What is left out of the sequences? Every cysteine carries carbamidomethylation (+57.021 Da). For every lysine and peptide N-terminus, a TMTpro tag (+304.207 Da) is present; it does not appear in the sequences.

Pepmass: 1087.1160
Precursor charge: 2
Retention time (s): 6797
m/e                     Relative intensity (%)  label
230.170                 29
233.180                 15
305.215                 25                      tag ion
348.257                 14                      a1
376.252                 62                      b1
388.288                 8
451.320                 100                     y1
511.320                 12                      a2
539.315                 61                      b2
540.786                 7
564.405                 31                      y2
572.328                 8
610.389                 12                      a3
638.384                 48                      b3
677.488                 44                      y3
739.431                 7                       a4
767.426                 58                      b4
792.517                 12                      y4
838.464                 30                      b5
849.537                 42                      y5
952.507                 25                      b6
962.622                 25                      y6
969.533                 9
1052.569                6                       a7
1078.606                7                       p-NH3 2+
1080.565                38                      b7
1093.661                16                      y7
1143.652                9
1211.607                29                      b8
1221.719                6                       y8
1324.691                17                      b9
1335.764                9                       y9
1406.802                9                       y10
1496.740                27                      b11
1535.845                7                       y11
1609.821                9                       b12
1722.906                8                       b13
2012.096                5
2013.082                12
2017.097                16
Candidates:
1. AYVEANQMLGDLIK	99%
Molecular formula: C85[13C]14H163N19[15N]4O28S | Matched intensity: 87% | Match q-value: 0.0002 | Residues whose order the peaks leave open: none

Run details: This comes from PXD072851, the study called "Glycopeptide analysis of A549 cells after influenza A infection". Protease used: trypsin. The peptide ions were fragmented by HCD.